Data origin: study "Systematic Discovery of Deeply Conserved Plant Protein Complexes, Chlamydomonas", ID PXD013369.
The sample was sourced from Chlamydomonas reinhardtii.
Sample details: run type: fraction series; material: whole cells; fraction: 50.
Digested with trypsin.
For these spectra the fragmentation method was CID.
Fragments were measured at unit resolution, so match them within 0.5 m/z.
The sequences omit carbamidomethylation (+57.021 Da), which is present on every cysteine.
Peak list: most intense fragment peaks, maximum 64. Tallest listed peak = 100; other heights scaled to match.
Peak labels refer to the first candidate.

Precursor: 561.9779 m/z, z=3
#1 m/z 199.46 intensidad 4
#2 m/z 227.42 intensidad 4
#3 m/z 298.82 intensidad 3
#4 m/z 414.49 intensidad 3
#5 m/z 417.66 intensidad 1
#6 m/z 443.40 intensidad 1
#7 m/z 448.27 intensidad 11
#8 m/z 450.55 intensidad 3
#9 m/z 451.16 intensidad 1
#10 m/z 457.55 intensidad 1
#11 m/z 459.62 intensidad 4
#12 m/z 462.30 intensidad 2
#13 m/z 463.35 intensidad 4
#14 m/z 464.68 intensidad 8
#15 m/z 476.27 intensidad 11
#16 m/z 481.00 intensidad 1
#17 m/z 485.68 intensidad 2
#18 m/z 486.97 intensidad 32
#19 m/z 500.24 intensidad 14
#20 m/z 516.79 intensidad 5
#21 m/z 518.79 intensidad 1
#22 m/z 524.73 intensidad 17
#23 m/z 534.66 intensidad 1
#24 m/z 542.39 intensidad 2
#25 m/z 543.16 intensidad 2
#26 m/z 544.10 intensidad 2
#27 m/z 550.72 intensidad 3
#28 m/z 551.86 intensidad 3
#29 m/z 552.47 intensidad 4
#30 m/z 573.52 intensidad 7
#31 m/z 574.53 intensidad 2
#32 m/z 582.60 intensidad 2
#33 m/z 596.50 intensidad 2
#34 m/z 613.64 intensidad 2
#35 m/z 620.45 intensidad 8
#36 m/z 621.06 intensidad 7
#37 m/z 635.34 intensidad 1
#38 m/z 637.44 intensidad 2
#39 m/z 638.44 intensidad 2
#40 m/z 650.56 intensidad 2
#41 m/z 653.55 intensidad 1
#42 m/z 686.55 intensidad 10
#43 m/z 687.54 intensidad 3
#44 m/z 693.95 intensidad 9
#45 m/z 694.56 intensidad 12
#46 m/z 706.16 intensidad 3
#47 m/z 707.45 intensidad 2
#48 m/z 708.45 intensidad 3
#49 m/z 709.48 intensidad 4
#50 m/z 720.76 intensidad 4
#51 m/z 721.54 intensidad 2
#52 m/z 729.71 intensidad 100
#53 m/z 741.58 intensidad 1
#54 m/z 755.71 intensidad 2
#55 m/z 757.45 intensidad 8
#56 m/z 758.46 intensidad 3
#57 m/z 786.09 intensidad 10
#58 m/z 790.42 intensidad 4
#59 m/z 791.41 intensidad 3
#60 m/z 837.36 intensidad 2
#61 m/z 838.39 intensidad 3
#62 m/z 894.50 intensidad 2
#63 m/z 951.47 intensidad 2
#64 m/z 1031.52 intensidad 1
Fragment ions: 199.46 -> a_2; 227.42 -> b_2; 459.62 -> y_4; 464.68 -> b_8(2+); 486.97 -> y_13(3+); 500.24 -> b_9(2+); 524.73 -> y_14(3+); 551.86 -> y_10(2+); 573.52 -> y_5; 574.53 -> y_5 M+1; 620.45 -> y_11(2+); 686.55 -> y_6; 687.54 -> y_6 M+1; 693.95 -> y_12(2+); 706.16 -> b_13(2+); 729.71 -> y_13(2+); 755.71 -> b_14(2+); 757.45 -> y_7; 758.46 -> y_7 M+1; 786.09 -> y_14(2+); 790.42 -> b_7; 791.41 -> b_7 M+1; 894.50 -> y_8
Best candidate: LLAFHAHHAINNAVR
Reliability: almost certain
Also possible: none found
PTMs: none | Precursor error: +0.1 ppm | Bonds covered: 12 of 14 | Protein: HNH nuclease domain-containing protein (CHLRE_09g403900v5, A8J1M7)